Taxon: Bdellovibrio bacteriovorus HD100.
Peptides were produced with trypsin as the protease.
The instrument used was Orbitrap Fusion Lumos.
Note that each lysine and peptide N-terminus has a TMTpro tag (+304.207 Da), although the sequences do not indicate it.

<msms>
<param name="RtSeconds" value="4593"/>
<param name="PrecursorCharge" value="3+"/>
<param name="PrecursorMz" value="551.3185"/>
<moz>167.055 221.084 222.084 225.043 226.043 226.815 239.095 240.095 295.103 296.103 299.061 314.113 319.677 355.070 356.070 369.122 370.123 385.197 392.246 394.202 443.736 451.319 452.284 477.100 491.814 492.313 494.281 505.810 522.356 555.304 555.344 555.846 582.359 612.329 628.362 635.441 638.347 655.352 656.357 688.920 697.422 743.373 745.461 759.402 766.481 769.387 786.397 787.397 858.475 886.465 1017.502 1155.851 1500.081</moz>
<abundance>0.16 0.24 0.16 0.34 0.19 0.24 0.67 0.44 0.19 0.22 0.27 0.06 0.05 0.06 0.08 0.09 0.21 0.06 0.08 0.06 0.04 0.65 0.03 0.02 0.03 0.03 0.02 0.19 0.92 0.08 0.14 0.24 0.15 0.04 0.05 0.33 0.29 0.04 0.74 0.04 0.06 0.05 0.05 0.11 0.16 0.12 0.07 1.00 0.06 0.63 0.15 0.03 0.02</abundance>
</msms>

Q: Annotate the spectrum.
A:
451.32 y1 +K
522.36 y2 +A
635.44 y3 +L
766.48 y4 +M
392.25 b1 +S
555.30 b2 +Y
656.36 b3 +T
787.40 b4 +M
886.47 b5 +V
1017.50 b6 +M
638.35 b3-18
769.39 b4-18
628.36 a3
759.40 a4
858.48 a5

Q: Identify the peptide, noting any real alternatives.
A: SYTMVMLAK (very strong, 99%)

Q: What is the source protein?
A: Type I restriction enzyme endonuclease subunit (hsdR, Q6MH63), residues 348 to 356.

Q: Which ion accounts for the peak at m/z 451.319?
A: The peak at m/z 451.319 comes from y1, that is, the last residue (K), charge 1+.